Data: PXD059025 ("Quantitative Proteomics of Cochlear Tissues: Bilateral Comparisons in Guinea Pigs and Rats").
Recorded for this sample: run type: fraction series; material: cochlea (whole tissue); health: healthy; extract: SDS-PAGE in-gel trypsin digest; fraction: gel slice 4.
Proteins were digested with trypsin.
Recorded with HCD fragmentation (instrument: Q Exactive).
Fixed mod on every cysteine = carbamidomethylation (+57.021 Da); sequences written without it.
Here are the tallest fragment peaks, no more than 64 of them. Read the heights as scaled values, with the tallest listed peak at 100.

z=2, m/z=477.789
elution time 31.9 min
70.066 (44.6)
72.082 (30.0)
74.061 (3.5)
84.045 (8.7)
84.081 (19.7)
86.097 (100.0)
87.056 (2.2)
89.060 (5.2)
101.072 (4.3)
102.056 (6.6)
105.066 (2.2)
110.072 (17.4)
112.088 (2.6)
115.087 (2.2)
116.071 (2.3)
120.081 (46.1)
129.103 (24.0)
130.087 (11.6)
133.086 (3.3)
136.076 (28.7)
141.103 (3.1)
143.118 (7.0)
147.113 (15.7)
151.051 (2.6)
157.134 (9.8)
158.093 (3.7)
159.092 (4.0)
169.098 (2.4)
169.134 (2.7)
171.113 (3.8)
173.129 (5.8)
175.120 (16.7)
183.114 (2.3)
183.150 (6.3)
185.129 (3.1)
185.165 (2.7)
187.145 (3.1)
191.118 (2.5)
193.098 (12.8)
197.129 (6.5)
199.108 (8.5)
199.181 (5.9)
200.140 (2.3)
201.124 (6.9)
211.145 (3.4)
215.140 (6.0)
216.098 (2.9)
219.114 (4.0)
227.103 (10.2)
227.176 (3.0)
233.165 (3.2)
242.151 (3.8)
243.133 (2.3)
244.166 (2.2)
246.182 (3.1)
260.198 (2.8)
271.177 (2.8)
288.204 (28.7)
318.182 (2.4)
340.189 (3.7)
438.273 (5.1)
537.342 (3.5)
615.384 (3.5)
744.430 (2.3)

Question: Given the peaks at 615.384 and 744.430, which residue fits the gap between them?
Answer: They sit 129.046 apart, and that matches glutamate (E) (residue mass 129.043).

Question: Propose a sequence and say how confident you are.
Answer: LPELVDIR (95%)

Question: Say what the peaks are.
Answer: 70.066 P immonium, 72.082 V immonium, 84.045 E-H2O immonium, 86.097 L/I immonium, 102.056 E immonium, 112.088 R-NH3 immonium, 158.093 y1-NH3, 175.120 y1, 183.150 a2, 199.108 int. PE-CO, 211.145 b2, 215.140 int. EL-CO, 227.103 int. PE, 243.133 int. EL, 271.177 y2-NH3, 288.204 y2, 340.189 b3, 615.384 y5, 744.430 y6

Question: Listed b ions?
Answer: b2 and b3.

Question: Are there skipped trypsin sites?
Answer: No.

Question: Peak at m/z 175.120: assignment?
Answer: What appears at m/z 175.120 is y1, namely the last residue (R), charge 1+.